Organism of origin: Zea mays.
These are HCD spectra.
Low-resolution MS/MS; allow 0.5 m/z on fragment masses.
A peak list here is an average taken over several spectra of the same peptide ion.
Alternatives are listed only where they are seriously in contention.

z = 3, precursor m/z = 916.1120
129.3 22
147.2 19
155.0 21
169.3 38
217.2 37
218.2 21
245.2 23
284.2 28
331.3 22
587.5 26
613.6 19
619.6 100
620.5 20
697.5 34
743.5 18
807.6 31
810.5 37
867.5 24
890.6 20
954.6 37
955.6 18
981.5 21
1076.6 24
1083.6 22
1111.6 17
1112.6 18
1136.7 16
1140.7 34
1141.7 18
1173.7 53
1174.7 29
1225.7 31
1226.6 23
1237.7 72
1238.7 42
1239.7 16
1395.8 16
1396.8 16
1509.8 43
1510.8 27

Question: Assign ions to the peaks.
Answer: 129.3: y1-H2O | 147.2: y1 | 217.2: a2 | 245.2: b2 | 331.3: y3 | 613.6: b11++ | 619.6: y11++ | 697.5: b6 | 807.6: y7 | 810.5: b7 | 867.5: b8 | 954.6: y8 | 955.6: y8 iso1 | 1083.6: y9 | 1111.6: b10 | 1140.7: y10 | 1141.7: y10 iso1 | 1225.7: b11 | 1226.6: b11 iso1 | 1237.7: y11 | 1238.7: y11 iso1 | 1395.8: b13 | 1396.8: b13 iso1 | 1509.8: b14 | 1510.8: b14 iso1

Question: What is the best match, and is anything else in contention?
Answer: LMEGEHIGPFNLGNPGEFSM(ox)LELAK
Confidence: 99%
Next best: -

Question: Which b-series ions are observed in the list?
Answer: b2, b6, b7, b8, b10, b11, b13 and b14.